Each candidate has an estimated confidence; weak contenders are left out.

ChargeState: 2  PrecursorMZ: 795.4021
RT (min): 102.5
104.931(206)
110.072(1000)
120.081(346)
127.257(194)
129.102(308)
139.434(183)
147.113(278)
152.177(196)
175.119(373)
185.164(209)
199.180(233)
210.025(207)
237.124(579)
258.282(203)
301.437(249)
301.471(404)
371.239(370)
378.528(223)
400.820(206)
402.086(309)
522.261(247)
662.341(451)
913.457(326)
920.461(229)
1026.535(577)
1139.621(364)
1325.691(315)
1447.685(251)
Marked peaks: {"H immonium": 110.072, "F immonium": 120.081, "y1": 175.119, "a2": 237.124, "y3": 371.239, "y7": 913.457, "y8": 1026.535, "y9": 1139.621, "y11": 1325.691}
Shortlist: {"TYGEILEEFHPVR": 0.99}
PTMs: none; Calculated mass: 1588.7886 Da; Error: +0.7 ppm; Backbone bonds with an ion: 6 of 12; Protein's organism: Sus scrofa; Measured neutral mass: 1588.790 Da

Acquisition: Material from Sus scrofa domesticus was analysed. Digestion was done with trypsin. Acquired on Q Exactive HF with HCD.